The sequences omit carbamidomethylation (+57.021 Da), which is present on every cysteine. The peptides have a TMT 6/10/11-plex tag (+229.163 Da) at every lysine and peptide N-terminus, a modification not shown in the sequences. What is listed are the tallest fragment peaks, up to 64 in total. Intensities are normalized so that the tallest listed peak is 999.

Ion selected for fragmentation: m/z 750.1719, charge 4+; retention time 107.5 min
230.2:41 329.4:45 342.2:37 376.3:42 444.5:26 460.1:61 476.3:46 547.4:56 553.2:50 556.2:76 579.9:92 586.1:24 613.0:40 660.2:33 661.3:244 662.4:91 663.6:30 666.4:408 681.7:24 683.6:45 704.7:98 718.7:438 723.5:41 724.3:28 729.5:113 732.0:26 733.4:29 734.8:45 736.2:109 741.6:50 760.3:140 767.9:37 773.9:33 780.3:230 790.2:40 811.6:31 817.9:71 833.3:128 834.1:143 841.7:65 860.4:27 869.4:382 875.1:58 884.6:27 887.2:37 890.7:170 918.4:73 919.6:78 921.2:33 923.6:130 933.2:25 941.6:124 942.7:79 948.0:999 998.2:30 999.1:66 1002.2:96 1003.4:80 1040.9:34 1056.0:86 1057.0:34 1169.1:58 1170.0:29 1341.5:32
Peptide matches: {"VFANPEDCVAFGKGENAKK": "99%"}
Modified residues: only the fixed ones | Calculated mass: 2996.6565 Da | Mass error: +0.7 ppm | Cleavages seen: 9 of 18 | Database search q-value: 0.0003 | From protein: Microsomal glutathione S-transferase 1 (MGST1, P10620) | Residues: 43-61 | Taxon: Homo sapiens | Observed mass: 2996.658 Da | Order taken from the database: A3-N4, P5-E6, C8-V9, F11-K13, G14-A17
Peak assignments: 733.4 y2+ | 833.3 y9++ | 579.9 y10+++ | 1056.0 y13++ | 704.7 y13+++ | 1169.1 y15++ | 890.7 y18+++ | 476.3 b2+ | 661.3 b4+ | 887.2 b6+ | 1002.2 b7+ | 948.0 b13++ | 666.4 b10++ or y12+++ | 869.4 y10++ or b6-H2O+ | 662.4 b4+ iso1

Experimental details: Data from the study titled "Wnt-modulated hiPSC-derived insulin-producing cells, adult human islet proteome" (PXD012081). Taxon: Homo sapiens. The sample was digested using trypsin. How were the spectra acquired? On Orbitrap Fusion, using CID. The fragment scans are low resolution (about ±0.5 m/z).